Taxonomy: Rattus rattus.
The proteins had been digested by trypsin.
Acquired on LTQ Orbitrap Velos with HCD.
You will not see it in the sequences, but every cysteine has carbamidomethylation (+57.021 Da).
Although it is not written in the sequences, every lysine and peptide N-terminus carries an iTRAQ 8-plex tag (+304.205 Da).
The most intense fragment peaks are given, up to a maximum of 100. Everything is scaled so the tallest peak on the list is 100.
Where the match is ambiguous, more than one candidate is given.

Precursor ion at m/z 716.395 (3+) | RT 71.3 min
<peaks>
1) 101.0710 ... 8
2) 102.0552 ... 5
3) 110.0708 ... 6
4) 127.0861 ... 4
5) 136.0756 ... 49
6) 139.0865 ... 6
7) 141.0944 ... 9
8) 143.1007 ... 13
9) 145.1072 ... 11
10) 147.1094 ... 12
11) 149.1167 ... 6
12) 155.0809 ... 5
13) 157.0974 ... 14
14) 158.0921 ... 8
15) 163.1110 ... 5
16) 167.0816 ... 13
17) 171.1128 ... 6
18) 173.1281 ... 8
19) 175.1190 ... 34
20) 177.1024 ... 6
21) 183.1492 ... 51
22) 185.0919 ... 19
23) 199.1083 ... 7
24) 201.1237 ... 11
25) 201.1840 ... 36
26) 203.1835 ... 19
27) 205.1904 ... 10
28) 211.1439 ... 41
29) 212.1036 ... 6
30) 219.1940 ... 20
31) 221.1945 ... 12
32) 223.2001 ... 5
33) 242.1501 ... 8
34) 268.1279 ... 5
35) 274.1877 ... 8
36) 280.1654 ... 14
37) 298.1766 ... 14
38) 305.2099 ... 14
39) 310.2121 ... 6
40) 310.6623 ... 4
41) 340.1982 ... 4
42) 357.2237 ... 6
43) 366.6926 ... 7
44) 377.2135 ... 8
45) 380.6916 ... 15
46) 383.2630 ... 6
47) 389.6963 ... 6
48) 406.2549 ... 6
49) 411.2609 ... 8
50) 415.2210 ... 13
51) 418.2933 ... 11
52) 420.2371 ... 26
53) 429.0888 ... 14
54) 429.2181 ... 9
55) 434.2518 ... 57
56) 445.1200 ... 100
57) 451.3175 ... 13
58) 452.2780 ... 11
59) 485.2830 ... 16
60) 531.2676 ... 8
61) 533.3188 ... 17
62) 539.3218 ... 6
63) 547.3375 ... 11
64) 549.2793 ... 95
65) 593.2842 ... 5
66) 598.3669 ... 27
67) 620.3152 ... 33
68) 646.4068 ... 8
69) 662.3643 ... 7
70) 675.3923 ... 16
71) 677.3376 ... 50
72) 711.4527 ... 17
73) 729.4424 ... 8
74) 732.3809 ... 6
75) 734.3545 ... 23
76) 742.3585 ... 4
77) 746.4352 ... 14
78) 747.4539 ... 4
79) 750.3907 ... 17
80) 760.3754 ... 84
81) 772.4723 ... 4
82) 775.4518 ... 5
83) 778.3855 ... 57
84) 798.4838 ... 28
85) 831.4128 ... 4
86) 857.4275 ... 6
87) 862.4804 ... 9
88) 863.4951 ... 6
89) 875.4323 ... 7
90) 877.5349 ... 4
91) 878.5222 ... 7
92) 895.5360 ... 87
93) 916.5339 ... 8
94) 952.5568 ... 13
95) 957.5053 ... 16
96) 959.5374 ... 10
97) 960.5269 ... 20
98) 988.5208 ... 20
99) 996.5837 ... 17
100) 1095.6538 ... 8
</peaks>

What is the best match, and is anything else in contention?
* EDAGTPLVTPSLLQM(ox)VR (prob. 99%)

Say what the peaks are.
{"175.1190": "y1", "274.1877": "y2", "662.3643": "y5", "775.4518": "y6", "862.4804": "y7", "959.5374": "y8", "434.2518": "b1", "549.2793": "b2", "620.3152": "b3", "677.3376": "b4", "778.3855": "b5", "875.4323": "b6", "988.5208": "b7", "158.0921": "y1-NH3", "357.2237": "y3-CH4SO", "485.2830": "y4-CH4SO", "598.3669": "y5-CH4SO", "711.4527": "y6-CH4SO", "798.4838": "y7-CH4SO", "895.5360": "y8-CH4SO", "996.5837": "y9-CH4SO", "1095.6538": "y10-CH4SO", "531.2676": "b2-H2O", "760.3754": "b5-H2O", "857.4275": "b6-H2O", "406.2549": "a1", "750.3907": "a5", "960.5269": "a7", "280.1654": "internal-VTP-H2O", "298.1766": "internal-VTP", "310.2121": "internal-PLV", "411.2609": "internal-TPLV", "539.3218": "internal-PSLLQ", "101.0710": "Q immonium", "102.0552": "E immonium", "305.2099": "intact tag", "863.4951": "y7 13C"}

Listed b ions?
b1, b2, b3, b4, b5, b6 and b7.

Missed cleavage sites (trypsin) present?
Missed sites: 0.

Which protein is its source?
NHS like 3 (Nhsl3, A0A8I6B5N9, Rattus norvegicus), residues 855 to 871.